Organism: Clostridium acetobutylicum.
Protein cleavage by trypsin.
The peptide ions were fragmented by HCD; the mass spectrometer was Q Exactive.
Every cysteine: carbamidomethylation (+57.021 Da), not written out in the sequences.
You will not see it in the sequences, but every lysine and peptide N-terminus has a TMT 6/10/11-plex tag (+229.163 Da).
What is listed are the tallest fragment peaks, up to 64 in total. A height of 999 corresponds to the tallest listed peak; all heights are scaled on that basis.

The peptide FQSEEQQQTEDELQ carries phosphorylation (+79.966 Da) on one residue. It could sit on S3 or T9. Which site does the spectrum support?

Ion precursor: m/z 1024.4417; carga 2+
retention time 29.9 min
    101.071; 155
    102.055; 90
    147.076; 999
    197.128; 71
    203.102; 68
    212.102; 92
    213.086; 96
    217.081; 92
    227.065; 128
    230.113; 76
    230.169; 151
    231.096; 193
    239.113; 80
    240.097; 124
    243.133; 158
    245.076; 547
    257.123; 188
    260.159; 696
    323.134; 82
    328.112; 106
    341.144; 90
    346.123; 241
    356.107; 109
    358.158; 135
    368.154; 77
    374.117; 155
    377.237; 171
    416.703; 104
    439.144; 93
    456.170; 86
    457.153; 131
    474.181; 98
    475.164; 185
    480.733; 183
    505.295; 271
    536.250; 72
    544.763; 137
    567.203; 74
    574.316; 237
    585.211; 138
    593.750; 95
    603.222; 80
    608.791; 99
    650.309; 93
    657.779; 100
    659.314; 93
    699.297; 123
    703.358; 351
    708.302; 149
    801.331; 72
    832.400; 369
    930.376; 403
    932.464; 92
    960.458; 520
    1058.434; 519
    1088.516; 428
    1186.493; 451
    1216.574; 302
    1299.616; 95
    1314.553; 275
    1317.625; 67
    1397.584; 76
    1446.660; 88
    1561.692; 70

S3 bears the modification, and the peptide is FQS[+79.9663]EEQQQTEDELQ. Agreement with b5 at 930.376, b6 at 1058.434 and b7 at 1186.493 is found for S3 but not for T9.

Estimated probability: 0.99
Peak annotations: 101.071 = Q immonium | 102.055 = E immonium | 147.076 = y1 | 203.102 = int(TE-CO) | 212.102 = int(QT-H2O) | 213.086 = int(TE-H2O) | 217.081 = int(ED-CO) | 227.065 = int(ED-H2O) | 230.113 = int(QT) | 230.169 = intact tag | 231.096 = int(TE) | 243.133 = y2-NH3 | 245.076 = int(ED) | 257.123 = int(QQ) | 260.159 = y2 | 328.112 = int(TED-H2O) | 346.123 = int(TED) | 356.107 = int(EDE-H2O) | 358.158 = int(DEL) | 374.117 = int(EDE) | 377.237 = b1 | 474.181 = int(QTED) | 475.164 = int(TEDE) | 505.295 = b2 | 574.316 = b3-H3PO4 | 703.358 = b4-H3PO4 | 801.331 = b4 | 832.400 = b5-H3PO4 | 930.376 = b5 | 960.458 = b6-H3PO4 | 1058.434 = b6 | 1088.516 = b7-H3PO4 | 1186.493 = b7 | 1216.574 = b8-H3PO4 | 1314.553 = b8 | 1317.625 = b9-H3PO4 | 1397.584 = b9-H2O | 1446.660 = b10-H3PO4 | 1561.692 = b11-H3PO4